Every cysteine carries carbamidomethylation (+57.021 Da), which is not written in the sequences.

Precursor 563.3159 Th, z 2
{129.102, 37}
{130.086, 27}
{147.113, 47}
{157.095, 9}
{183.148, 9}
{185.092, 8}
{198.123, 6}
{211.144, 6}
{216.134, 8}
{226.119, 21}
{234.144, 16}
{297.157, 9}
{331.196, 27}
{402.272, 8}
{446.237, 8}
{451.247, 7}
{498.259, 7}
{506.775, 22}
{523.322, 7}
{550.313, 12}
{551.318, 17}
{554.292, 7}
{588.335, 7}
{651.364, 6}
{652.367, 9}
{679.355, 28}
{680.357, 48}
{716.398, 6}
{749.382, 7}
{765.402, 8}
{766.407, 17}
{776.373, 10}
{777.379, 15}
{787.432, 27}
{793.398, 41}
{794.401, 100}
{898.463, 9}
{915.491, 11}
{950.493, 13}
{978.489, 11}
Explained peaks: y1-18 = 129.102, y1-17 = 130.086, y1 = 147.113, a2 = 183.148, b2 = 211.144, int(PQA) = 297.157, y4 = 402.272, y10-17^2 = 498.259, y10^2 = 506.775, y6 = 588.335, y7 = 716.398, y8 = 787.432, y9-17 = 898.463, y9 = 915.491
Match: LPQAQADAAIK, 99%
Modified residues: none
Formula: C49H84N14O16
Theoretical neutral mass: 1124.6190 Da
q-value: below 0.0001
Protein: Bifunctional protein PutA (putA, Q1LHL5)
Organism: Cupriavidus metallidurans

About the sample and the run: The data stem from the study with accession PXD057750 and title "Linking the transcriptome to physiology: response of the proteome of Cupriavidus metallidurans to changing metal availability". Source species: Cupriavidus metallidurans CH34. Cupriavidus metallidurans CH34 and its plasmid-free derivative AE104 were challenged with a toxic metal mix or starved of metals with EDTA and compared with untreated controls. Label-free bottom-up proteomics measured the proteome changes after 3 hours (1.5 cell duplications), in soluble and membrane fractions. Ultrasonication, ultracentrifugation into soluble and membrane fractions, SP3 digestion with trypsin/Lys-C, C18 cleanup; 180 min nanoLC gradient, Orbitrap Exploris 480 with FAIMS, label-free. Enzyme used for proteolysis: trypsin. Fragmentation was carried out by HCD, with Orbitrap Exploris 480 as the instrument.